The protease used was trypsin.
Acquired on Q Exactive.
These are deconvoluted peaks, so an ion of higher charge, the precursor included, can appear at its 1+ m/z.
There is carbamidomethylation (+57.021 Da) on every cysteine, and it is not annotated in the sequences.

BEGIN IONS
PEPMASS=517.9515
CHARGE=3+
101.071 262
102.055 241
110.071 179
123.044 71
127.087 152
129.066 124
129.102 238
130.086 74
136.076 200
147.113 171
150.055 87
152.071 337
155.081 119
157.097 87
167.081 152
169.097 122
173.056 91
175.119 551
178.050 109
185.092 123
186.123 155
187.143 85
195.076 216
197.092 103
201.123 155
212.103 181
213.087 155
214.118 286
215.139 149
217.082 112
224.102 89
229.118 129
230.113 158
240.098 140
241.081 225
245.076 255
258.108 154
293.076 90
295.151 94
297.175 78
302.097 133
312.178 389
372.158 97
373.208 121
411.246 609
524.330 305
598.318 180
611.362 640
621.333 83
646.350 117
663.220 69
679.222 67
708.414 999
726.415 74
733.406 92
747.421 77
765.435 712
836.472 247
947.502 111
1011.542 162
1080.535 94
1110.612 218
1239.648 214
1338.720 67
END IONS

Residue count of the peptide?
14 residues.

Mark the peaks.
{"147.113": "y1", "373.208": "y3", "598.318": "y5", "726.415": "y6", "1011.542": "y9", "1110.612": "y10", "1239.648": "y11", "1338.720": "y12", "214.118": "b2", "129.102": "y1-H2O", "130.086": "y1-NH3", "197.092": "b2-NH3", "186.123": "a2", "101.071": "Q immonium", "102.055": "E immonium"}

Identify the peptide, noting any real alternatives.
VNVEVDAVKPQPEK
Chance of being right: 0.99

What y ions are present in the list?
y1, y3, y5, y6, y9, y10, y11 and y12.

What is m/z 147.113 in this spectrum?
The ion y1 gives the peak at m/z 147.113; it corresponds to the last residue (K), charge 1+.

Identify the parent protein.
Titin isoform X1 (ttn.1, A0AC58GHJ4), residues 1070 to 1083.